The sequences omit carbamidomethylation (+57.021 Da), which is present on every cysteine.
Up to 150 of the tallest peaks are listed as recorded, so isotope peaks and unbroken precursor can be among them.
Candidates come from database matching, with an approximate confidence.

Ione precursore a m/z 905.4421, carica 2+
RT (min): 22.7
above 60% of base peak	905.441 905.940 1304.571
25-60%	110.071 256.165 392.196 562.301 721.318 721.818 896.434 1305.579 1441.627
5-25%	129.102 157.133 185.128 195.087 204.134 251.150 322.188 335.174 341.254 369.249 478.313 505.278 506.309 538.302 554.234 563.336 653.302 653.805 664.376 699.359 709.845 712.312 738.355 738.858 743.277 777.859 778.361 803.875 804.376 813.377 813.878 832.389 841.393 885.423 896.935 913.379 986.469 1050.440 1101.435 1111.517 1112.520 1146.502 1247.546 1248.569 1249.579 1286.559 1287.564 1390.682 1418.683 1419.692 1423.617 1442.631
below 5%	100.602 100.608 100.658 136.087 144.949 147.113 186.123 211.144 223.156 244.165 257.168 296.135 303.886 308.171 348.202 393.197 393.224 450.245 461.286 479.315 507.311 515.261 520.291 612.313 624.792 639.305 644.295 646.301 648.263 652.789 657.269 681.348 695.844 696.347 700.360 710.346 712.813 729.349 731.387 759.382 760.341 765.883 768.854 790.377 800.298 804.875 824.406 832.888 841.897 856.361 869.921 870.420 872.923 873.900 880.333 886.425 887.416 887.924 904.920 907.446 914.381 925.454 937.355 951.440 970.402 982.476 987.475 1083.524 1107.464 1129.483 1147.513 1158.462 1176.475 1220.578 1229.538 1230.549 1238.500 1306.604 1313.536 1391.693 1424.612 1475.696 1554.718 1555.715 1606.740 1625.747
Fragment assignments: 147.113 [y1 +K], 204.134 [y2 +G], 335.174 [y3 +M], 392.196 [y4 +G], 505.278 [y5 +I], 562.301 [y6 +G], 699.359 [y7 +H], 885.423 [y9 +GE], 986.469 [y10 +T], 1146.502 [y11 +C], 1247.546 [y12 +T], 1304.571 [y13 +G], 652.789 [y13++], 1441.627 [y14 +H], 721.318 [y14++], 1554.718 [y15 +L], 777.859 [y15++], 1625.747 [y16 +A], 813.377 [y16++], 869.921 [y17++ +L], 185.128 [b2 +AL], 256.165 [b3 +A], 369.249 [b4 +L], 506.309 [b5 +H], 664.376 [b7 +GT], 824.406 [b8 +C], 925.454 [b9 +T], 982.476 [b10 +G], 1111.517 [b11 +E], 1248.569 [b12 +H], 624.792 [b12++], 653.302 [b13++ +G], 1418.683 [b14 +I], 709.845 [b14++], 1475.696 [b15 +G], 738.355 [b15++], 1606.740 [b16 +M], 803.875 [b16++], 832.389 [b17++ +G], 129.102 [y1-H2O], 186.123 [y2-H2O], 1129.483 [y11-NH3], 1229.538 [y12-H2O], 1286.559 [y13-H2O], 1423.617 [y14-H2O], 712.312 [y14-H2O++], 768.854 [y15-H2O++], 907.446 [b9-H2O], 644.295 [b13-H2O++], 729.349 [b15-H2O++], 157.133 [a2], 341.254 [a4], 478.313 [a5], 1083.524 [a11], 1220.578 [a12], 1390.682 [a14], 896.434 [prec-H2O++], 905.441 [prec++], 195.087 [int. HG], 223.156 [int. LH-CO], 251.150 [int. LH], 296.135 [int. HGT], 308.171 [int. LHG], 322.188 [int. ALH], 110.071 [H immonium], 257.168 [b3 M+1], 393.197 [y4 M+1], 479.315 [a5 M+1], 507.311 [b5 M+1], 653.805 [b13++ M+1], 700.360 [y7 M+1], 710.346 [b14++ M+1], 712.813 [y14-H2O++ M+1], 721.818 [y14++ M+1], 738.858 [b15++ M+1], 778.361 [y15++ M+1], 804.376 [b16++ M+1], 804.875 [b16++ M+2], 813.878 [y16++ M+1], 832.888 [b17++ M+1], 870.420 [y17++ M+1], 886.425 [y9 M+1], 896.935 [prec-H2O++ M+1], 905.940 [prec++ M+1], 987.475 [y10 M+1], 1112.520 [b11 M+1], 1147.513 [y11 M+1], 1230.549 [y12-H2O M+1], 1249.579 [b12 M+1], 1287.564 [y13-H2O M+1], 1305.579 [y13 M+1], 1391.693 [a14 M+1], 1419.692 [b14 M+1], 1424.612 [y14-H2O M+1], 1442.631 [y14 M+1], 1555.715 [y15 M+1]
Putative IDs:
1. ALALHGTCTGEHGIGMGK (high, 99%)
Mods: only the fixed ones | Theoretical neutral mass: 1808.8662 Da | Error: +1.9 ppm | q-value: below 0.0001 | Protein: Probable D-lactate dehydrogenase, mitochondrial (LDHD, Q86WU2) | Position in protein: 455-472 | Observed mass: 1808.870 Da

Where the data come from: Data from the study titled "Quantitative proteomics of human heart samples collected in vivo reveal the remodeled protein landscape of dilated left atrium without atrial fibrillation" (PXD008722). Sample from Homo sapiens. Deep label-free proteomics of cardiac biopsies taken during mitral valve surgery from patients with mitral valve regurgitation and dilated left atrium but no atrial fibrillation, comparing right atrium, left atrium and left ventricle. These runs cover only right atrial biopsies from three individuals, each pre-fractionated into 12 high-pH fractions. Experimental condition: material: right atrium biopsy; clinical group: mitral valve regurgitation; fraction: 6. The peptides result from digestion with trypsin. Fragmentation by HCD; spectra measured on Q Exactive.